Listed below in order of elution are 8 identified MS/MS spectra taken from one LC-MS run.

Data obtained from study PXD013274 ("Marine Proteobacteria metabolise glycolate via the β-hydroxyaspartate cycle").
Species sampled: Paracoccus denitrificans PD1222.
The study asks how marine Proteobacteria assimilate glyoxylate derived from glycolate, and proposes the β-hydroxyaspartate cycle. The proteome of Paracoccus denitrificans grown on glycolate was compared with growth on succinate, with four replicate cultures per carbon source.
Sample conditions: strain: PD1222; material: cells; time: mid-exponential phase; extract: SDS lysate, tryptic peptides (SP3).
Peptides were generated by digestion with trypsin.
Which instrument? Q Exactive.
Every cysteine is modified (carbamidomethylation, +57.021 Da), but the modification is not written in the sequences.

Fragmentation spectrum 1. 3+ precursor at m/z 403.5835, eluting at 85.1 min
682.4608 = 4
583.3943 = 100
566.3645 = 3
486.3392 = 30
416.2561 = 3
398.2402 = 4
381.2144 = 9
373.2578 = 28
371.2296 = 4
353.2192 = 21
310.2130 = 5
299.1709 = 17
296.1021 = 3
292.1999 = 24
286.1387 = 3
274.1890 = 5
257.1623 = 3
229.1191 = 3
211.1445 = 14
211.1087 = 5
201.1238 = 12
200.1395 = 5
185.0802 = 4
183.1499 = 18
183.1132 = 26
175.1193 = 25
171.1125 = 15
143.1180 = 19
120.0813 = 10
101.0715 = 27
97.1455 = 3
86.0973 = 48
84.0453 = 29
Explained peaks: 175.1193 y1, 274.1890 y2, 373.2578 y3, 486.3392 y4, 583.3943 y5, 292.1999 y5^2, 682.4608 y6, 229.1191 b2, 286.1387 b3, 257.1623 y2-NH3, 566.3645 y5-NH3, 211.1087 b2-H2O, 381.2144 b4-H2O, 201.1238 a2, 143.1180 internal GL-CO, 171.1125 internal GL, 183.1499 internal PL-CO, 211.1445 internal PL, 299.1709 internal GLQ, 310.2130 internal VPL, 398.2402 internal VGLQ, 84.0453 imm. E-H2O, 86.0973 imm. L/I, 101.0715 imm. Q
Proposed peptide: EVGLQVPLVVR
Reliability: very high, 99%
Also possible: none found
PTMs: none; Error: -0.2 ppm; Species: Paracoccus denitrificans; Measured neutral mass: 1207.729 Da

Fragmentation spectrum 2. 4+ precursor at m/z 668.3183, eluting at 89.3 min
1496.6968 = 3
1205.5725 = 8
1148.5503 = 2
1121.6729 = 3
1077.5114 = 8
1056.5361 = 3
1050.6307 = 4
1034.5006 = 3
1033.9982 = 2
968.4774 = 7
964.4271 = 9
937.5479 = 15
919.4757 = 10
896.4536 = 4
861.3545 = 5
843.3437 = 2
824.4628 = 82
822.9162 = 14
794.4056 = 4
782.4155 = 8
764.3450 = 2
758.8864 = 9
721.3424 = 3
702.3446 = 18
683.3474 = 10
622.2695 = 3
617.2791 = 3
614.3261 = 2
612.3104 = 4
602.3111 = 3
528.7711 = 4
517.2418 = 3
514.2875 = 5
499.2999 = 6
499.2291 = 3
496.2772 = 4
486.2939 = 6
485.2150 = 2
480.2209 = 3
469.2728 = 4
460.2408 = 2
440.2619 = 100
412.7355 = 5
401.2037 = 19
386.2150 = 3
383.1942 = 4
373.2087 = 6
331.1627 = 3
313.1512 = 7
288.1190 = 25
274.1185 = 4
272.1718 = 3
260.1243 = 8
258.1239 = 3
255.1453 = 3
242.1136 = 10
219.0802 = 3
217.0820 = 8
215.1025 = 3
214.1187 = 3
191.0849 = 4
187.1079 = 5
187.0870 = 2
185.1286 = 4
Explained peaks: 272.1718 y2, 440.2619 y4, 612.3104 y6, 683.3474 y7, 782.4155 y8, 919.4757 y9, 460.2408 y9^2, 1056.5361 y10, 528.7711 y10^2, 602.3111 y11^2, 702.3446 y13^2, 758.8864 y14^2, 794.4056 y15^2, 822.9162 y16^2, 896.4536 y17^2, 968.4774 y19^2, 1033.9982 y20^2, 1077.5114 y21^2, 260.1243 b3, 331.1627 b4, 517.2418 b5, 255.1453 y2-NH3, 383.1942 y8-NH3^2, 242.1136 b3-H2O, 313.1512 b4-H2O, 499.2291 b5-H2O, 861.3545 b9-H2O, 185.1286 internal AI, 191.0849 internal SM-CO, 219.0802 internal SM, 258.1239 internal AW, 274.1185 internal WS, 485.2150 internal AEFH, 1034.5006 y20^2 isotope
Proposed peptide: TGTAWSMGSFGAIAEFHHVAGDPAPR
Reliability: very high, 99%
Also possible: none found
PTMs: none; Error: -0.2 ppm; Species: Paracoccus denitrificans; Measured neutral mass: 2669.244 Da

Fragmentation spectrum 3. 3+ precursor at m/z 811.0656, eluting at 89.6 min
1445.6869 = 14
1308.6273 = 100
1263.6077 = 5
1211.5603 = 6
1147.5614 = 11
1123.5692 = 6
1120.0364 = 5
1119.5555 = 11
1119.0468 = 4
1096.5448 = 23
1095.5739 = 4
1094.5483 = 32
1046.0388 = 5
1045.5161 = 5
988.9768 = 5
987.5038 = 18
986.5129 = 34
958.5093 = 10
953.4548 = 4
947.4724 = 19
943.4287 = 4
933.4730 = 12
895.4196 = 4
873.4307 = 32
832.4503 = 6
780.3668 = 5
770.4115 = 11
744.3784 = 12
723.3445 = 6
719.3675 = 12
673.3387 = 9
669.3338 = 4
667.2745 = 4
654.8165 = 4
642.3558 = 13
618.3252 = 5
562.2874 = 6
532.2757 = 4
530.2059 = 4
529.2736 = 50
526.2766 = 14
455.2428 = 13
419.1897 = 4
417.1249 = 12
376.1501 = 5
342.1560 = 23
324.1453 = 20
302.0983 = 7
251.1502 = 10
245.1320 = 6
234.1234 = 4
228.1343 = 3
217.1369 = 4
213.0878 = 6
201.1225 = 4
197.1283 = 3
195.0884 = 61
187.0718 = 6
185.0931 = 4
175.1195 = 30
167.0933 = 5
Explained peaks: 175.1195 y1, 529.2736 y5, 642.3558 y6, 770.4115 y7, 933.4730 y8, 1096.5448 y9, 1211.5603 y10, 1308.6273 y11, 654.8165 y11^2, 1445.6869 y12, 723.3445 y12^2, 953.4548 y16^2, 988.9768 y17^2, 1045.5161 y18^2, 1119.0468 y19^2, 1147.5614 y20^2, 195.0884 b2, 342.1560 b3, 455.2428 b4, 526.2766 b5, 673.3387 b6, 744.3784 b7, 873.4307 b8, 986.5129 b9, 1123.5692 b10, 562.2874 b10^2, 895.4196 b15^2, 324.1453 b3-H2O, 1120.0364 b20-H2O^2, 167.0933 a2, 958.5093 a9, 1095.5739 a10, 185.0931 internal PD-CO, 187.0718 internal AD, 213.0878 internal PD, 251.1502 internal IH, 376.1501 internal PDY, 419.1897 internal AFAE, 667.2745 internal PDYYQ
Proposed peptide: HGFLAFAEIHPDYYQIPAADR
Reliability: very high, 99%
Also possible: none found
PTMs: none; Error: -0.3 ppm; Species: Paracoccus denitrificans; Measured neutral mass: 2430.175 Da

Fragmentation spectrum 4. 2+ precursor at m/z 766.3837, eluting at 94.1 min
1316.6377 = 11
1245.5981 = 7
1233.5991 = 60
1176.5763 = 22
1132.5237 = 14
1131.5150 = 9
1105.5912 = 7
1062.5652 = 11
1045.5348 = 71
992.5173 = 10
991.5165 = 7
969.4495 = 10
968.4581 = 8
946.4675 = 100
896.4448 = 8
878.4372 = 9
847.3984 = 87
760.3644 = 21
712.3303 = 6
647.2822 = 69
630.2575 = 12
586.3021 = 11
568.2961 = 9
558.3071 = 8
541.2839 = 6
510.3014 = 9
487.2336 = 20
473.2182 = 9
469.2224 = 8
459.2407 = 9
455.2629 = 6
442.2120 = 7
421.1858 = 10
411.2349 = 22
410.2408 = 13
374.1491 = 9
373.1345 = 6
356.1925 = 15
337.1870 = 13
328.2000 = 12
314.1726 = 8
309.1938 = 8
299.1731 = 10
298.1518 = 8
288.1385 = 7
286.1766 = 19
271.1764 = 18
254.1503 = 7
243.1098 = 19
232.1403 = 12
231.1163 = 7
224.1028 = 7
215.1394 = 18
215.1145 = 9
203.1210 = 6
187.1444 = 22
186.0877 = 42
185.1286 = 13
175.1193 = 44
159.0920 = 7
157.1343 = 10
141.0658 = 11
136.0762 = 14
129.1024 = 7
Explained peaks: 175.1193 y1, 421.1858 y3, 647.2822 y5, 760.3644 y6, 847.3984 y7, 946.4675 y8, 1045.5348 y9, 1176.5763 y10, 1233.5991 y11, 186.0877 b3, 299.1731 b4, 356.1925 b5, 487.2336 b6, 586.3021 b7, 630.2575 y5-NH3, 469.2224 b6-H2O, 568.2961 b7-H2O, 271.1764 a4, 328.2000 a5, 459.2407 a6, 558.3071 a7, 157.1343 internal AL-CO, 185.1286 internal AL, 203.1210 internal MV-CO, 231.1163 internal MV, 286.1766 internal VVS, 288.1385 internal GMV
Proposed peptide: GGALGMVVSLPEMDR
Reliability: very high, 99%
Also possible: none found
PTMs: none; Error: -0.4 ppm; Species: Paracoccus denitrificans; Measured neutral mass: 1530.753 Da
Probably co-isolated: DAADVAIAEGFAVER, charge 2, m/z 767.38; its peaks: 373.1345 b4, 878.4372 y8, 991.5165 y9, 1062.5652 y10

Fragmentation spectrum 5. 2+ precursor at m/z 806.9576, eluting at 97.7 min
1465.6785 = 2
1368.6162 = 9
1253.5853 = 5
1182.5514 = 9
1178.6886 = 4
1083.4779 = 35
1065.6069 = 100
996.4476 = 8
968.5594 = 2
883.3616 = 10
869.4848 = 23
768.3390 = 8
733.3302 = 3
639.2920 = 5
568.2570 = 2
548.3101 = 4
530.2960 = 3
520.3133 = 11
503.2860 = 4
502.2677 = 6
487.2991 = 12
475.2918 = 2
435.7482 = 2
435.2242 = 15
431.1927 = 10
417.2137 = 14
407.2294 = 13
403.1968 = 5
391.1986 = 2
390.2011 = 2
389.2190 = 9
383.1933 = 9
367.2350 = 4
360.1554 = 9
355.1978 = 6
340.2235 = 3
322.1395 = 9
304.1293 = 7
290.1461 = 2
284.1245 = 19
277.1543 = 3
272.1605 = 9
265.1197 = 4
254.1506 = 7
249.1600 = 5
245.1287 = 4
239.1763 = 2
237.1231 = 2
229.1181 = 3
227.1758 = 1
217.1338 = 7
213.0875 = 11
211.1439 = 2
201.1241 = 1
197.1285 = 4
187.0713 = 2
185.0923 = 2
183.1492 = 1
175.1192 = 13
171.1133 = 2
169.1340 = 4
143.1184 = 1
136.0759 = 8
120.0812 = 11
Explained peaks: 175.1192 y1, 487.2991 y5, 869.4848 y9, 968.5594 y10, 1065.6069 y11, 1178.6886 y12, 171.1133 b2, 272.1605 b3, 435.2242 b4, 548.3101 b5, 254.1506 b3-H2O, 417.2137 b4-H2O, 530.2960 b5-H2O, 143.1184 a2, 407.2294 a4, 520.3133 a5, 169.1340 internal PV-CO, 183.1492 internal IP-CO, 197.1285 internal PV, 201.1241 internal ID-CO, 211.1439 internal IP, 229.1181 internal ID, 237.1231 internal TY-CO, 249.1600 internal YI-CO, 265.1197 internal TY, 277.1543 internal YI, 304.1293 internal GTY-H2O, 322.1395 internal GTY, 367.2350 internal VPGI, 383.1933 internal PGID, 136.0759 imm. Y
Proposed peptide: LGTYIPVPGIDGAALR
Reliability: very high, 99%
Also possible: none found
PTMs: none; Error: +1.4 ppm; Species: Paracoccus denitrificans; Measured neutral mass: 1611.901 Da
Probably co-isolated: FPDAVSLDEAMFDR, charge 2, m/z 806.87; its peaks: 245.1287 b2, 290.1461 y2, 360.1554 b3, 431.1927 b4, 568.2570 y4, 639.2920 y5, 768.3390 y6, 883.3616 y7, 996.4476 y8, 1083.4779 y9, 1182.5514 y10, 1253.5853 y11, 1368.6162 y12

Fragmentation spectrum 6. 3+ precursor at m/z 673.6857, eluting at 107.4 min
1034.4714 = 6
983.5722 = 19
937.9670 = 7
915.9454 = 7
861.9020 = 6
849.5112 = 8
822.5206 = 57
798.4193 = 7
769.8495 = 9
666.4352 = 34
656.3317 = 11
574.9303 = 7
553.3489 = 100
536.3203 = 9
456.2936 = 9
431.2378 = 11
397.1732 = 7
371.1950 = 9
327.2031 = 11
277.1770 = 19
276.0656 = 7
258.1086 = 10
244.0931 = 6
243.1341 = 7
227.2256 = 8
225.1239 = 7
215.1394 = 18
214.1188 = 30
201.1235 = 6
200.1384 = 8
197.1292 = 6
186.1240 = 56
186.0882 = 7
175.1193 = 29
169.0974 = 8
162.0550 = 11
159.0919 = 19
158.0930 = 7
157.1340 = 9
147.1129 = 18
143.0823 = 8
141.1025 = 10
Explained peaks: 175.1193 y1, 456.2936 y4, 553.3489 y5, 277.1770 y5^2, 666.4352 y6, 822.5206 y8, 214.1188 b2, 327.2031 b3, 1034.4714 b9, 158.0930 y1-NH3, 536.3203 y5-NH3, 186.1240 a2, 197.1292 internal LT-H2O, 215.1394 internal LT, 276.0656 internal CD
Proposed peptide: NVIM[Oxidation]LTCDAYGVLPPIAR
Reliability: high, 90%
Also possible: none found
PTMs: oxidation on M4; Error: +1.2 ppm; Species: Paracoccus denitrificans; Measured neutral mass: 2018.035 Da

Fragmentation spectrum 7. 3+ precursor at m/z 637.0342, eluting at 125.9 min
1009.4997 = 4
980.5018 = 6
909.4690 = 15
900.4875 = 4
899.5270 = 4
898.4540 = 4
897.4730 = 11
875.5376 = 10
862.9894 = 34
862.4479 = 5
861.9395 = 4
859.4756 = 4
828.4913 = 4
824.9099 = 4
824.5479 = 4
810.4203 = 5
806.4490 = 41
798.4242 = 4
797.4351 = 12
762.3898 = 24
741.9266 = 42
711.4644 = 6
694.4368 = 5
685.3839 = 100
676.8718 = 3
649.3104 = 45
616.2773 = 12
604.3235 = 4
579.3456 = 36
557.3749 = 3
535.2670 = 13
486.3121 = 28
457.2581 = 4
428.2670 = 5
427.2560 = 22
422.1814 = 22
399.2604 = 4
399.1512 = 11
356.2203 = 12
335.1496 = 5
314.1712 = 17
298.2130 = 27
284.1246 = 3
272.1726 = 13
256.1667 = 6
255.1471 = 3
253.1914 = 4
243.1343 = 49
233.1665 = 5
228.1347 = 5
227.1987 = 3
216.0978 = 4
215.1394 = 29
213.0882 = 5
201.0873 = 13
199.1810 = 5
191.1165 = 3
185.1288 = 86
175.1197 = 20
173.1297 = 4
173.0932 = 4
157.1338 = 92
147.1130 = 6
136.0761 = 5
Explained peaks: 175.1197 y1, 272.1726 y2, 711.4644 y6, 824.5479 y7, 486.3121 y8^2, 579.3456 y10^2, 685.3839 y12^2, 741.9266 y13^2, 806.4490 y14^2, 862.9894 y15^2, 185.1288 b2, 298.2130 b3, 427.2560 b4, 255.1471 y2-NH3, 694.4368 y6-NH3, 676.8718 y12-NH3^2, 797.4351 y14-H2O^2, 859.4756 b16-NH3^2, 157.1338 a2, 399.2604 a4, 213.0882 internal PD, 215.1394 internal IE-CO, 243.1343 internal IE, 284.1246 internal PDA, 356.2203 internal IIE, 399.1512 internal PDAD
Proposed peptide: AIIELPDADFLAVLRPR
Reliability: very high, 99%
Also possible: none found
PTMs: none; Error: -1.3 ppm; Species: Paracoccus denitrificans; Measured neutral mass: 1908.081 Da

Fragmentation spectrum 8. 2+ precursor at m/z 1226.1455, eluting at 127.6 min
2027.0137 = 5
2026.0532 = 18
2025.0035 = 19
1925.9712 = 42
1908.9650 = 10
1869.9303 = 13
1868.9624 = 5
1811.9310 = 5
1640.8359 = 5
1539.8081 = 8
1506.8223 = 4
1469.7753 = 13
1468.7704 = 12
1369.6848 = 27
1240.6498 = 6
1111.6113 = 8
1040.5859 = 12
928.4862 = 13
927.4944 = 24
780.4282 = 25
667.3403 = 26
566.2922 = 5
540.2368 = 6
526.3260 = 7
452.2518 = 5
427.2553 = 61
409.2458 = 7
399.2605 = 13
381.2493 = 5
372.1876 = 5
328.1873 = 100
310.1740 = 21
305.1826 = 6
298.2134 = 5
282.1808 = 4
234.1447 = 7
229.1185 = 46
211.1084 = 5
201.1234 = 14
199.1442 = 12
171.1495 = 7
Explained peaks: 234.1447 y2, 305.1826 y3, 452.2518 y4, 566.2922 y5, 667.3403 y6, 780.4282 y7, 927.4944 y8, 1040.5859 y9, 1111.6113 y10, 1240.6498 y11, 1369.6848 y12, 1468.7704 y13, 1539.8081 y14, 1640.8359 y15, 1811.9310 y17, 1868.9624 y18, 1925.9712 y19, 2025.0035 y20, 229.1185 b2, 328.1873 b3, 427.2553 b4, 526.3260 b5, 1908.9650 y19-NH3, 211.1084 b2-H2O, 310.1740 b3-H2O, 409.2458 b4-H2O, 201.1234 a2, 399.2605 a4, 171.1495 internal VV-CO, 199.1442 internal VV, 298.2134 internal VVV, 1469.7753 y13 isotope
Proposed peptide: EVVVVGGGNTAVEEALFLTNFASK
Reliability: very high, 99%
Also possible: none found
PTMs: none; Error: +2.9 ppm; Species: Paracoccus denitrificans; Measured neutral mass: 2450.276 Da